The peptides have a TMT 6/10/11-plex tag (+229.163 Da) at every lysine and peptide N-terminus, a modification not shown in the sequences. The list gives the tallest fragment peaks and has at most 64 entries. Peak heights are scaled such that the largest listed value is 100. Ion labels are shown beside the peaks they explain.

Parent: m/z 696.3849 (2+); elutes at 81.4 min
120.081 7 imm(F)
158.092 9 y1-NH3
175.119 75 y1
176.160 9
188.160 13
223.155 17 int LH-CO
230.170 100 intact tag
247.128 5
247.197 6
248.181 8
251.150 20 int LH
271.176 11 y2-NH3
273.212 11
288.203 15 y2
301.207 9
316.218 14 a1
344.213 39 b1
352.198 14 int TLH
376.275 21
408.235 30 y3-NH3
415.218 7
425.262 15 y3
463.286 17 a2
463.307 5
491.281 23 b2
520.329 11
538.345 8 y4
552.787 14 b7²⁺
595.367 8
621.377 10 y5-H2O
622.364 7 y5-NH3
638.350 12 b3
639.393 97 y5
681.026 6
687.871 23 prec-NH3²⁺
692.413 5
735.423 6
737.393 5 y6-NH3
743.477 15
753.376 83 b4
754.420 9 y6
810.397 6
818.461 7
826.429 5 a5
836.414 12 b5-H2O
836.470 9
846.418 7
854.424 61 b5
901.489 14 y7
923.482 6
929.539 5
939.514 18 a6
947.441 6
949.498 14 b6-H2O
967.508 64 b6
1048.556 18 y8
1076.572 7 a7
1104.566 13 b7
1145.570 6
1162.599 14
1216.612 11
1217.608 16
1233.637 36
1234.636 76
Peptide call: NFFDTLHIR
Estimated confidence: 99%
Theoretical neutral mass: 1390.7560 Da
Mass error: -0.6 ppm
Bond coverage: 8 of 8
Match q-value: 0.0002
Protein: Glycine cleavage system P protein (Gldc, Q9VH09)
Protein positions: 407-415
Precursor neutral mass: 1390.755 Da

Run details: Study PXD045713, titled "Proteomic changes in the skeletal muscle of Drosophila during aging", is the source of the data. The sample under study is from Drosophila melanogaster. Conditions of this sample: run type: fraction series; strain: w1118; material: thorax (skeletal muscle), male; mixed conditions: age 1 week and 8 weeks; fraction: 9. Proteolytic enzyme: trypsin. Run on Orbitrap Fusion, fragmented with HCD.